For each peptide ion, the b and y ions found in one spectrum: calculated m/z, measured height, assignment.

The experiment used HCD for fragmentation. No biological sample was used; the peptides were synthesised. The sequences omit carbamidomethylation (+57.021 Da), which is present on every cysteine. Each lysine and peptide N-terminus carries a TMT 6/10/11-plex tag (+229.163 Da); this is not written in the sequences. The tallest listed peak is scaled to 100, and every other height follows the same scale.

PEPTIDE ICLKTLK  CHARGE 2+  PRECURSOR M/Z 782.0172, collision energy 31
343.25 | 83 [b1+]
376.28 | 79 [y1+]
474.34 | 12 [y4++]
487.32 | 10 [b4++]
489.36 | 21 [y2+]
503.28 | 24 [b2+]
530.88 | 13 [y5++]
537.84 | 11 [b5++]
590.41 | 38 [y3+]
594.38 | 37 [b6++]
610.89 | 70 [y6++]
616.37 | 24 [b3+]
947.67 | 36 [y4+]
973.63 | 41 [b4+]
1060.75 | 23 [y5+]
1074.67 | 24 [b5+]
1187.76 | 56 [b6+]
1220.78 | 100 [y6+]

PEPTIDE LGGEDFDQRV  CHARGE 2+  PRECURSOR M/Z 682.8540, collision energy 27
402.25 | 100 [y3+]
664.34 | 12 [y5+]
701.37 | 25 [b5+]
963.46 | 62 [b7+]

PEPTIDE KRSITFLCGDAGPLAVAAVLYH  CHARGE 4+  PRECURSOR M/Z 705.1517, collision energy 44
156.08 | 74 [y1+]
294.22 | 2 [b1++]
319.14 | 32 [y2+]
372.27 | 1 [b2++]
397.93 | 3 [b6+++]
415.78 | 2 [b3++]
432.22 | 13 [y3+]
435.62 | 3 [b7+++]
472.33 | 4 [b4++]
488.96 | 5 [b8+++]
507.97 | 3 [b9+++]
522.85 | 5 [b5++]
531.29 | 4 [y4+]
546.31 | 38 [b10+++]
569.99 | 7 [b11+++]
587.43 | 2 [b1+]
589.00 | 12 [b12+++]
596.38 | 17 [b6++]
602.33 | 5 [y5+]
621.35 | 4 [b13+++]
652.93 | 19 [b7++]
673.37 | 9 [y6+]
732.94 | 6 [b8++]
761.45 | 6 [b9++]
772.44 | 4 [y7+]
818.97 | 100 [b10++]
843.47 | 4 [y8+]
854.48 | 19 [b11++]
883.00 | 74 [b12++]
931.52 | 3 [b13++]
1191.76 | 2 [b6+]

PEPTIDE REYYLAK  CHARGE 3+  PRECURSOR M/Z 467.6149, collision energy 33
193.64 | 6 [b1++]
258.16 | 18 [b2++]
339.69 | 8 [b3++]
376.28 | 47 [y1+]
421.22 | 23 [b4++]
447.31 | 100 [y2+]
477.77 | 19 [b5++]
513.28 | 12 [b6++]
560.40 | 30 [y3+]
723.46 | 10 [y4+]
841.44 | 7 [b4+]
886.52 | 7 [y5+]
954.52 | 5 [b5+]

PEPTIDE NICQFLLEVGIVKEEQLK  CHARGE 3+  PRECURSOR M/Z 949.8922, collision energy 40
344.21 | 100 [b1+]
376.28 | 70 [y1+]
457.30 | 46 [b2+]
489.36 | 31 [y2+]
616.88 | 11 [y6++]
617.42 | 17 [y3+]
666.42 | 8 [y7++]
722.96 | 5 [y8++]
745.39 | 74 [b4+]
746.46 | 14 [y4+]
751.47 | 8 [y9++]
801.01 | 11 [y10++]
875.50 | 27 [y5+]
892.45 | 73 [b5+]
1005.54 | 55 [b6+]
1051.61 | 6 [b14++]
1052.15 | 6 [y14++]
1116.17 | 5 [y15++]
1118.62 | 23 [b7+]
1232.76 | 17 [y6+]
1247.67 | 27 [b8+]
1331.83 | 11 [y7+]
1346.73 | 20 [b9+]
1403.76 | 7 [b10+]
1444.91 | 6 [y8+]
1501.94 | 12 [y9+]
1601.00 | 5 [y10+]
1730.05 | 4 [y11+]